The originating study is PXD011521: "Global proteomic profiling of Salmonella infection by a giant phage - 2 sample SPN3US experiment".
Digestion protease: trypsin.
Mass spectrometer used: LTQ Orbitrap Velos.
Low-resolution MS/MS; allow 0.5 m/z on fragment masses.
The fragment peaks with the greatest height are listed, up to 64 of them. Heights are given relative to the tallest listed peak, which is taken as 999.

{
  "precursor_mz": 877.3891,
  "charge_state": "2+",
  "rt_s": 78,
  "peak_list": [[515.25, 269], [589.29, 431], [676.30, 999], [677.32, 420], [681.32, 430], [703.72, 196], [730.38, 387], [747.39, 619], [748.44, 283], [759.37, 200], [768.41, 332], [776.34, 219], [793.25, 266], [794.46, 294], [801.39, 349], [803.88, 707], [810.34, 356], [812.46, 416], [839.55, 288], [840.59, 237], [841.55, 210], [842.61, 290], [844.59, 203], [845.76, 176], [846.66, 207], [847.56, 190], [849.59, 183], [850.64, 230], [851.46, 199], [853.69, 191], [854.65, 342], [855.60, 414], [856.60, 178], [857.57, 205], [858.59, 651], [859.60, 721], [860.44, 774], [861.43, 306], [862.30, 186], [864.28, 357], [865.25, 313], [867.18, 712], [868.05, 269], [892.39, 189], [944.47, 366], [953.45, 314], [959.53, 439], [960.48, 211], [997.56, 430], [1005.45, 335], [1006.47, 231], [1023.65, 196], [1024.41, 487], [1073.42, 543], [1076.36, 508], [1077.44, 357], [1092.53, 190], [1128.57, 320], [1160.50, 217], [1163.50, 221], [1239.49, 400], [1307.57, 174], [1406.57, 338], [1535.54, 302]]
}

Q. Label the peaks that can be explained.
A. y6 = 681.32, y7 = 810.34, y8 = 953.45, y9 = 1024.41, y11 = 1239.49, b5 = 515.25, b7 = 730.38, b8 = 801.39, b9 = 944.47, b10 = 1073.42, b11 = 1160.50, b12 = 1307.57, b13 = 1406.57, b14 = 1535.54

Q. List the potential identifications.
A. SQDLASQAE(me)ESFVEAE
How sure: 90%

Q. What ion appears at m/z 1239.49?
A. m/z 1239.49 is labelled y11, which refers to the last 11 residues (SQAEESFVEAE), charge 1+.

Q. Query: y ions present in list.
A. y6, y7, y8, y9 and y11.

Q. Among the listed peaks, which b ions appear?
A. b5, b7, b8, b9, b10, b11, b12, b13 and b14.

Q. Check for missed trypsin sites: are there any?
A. There are none.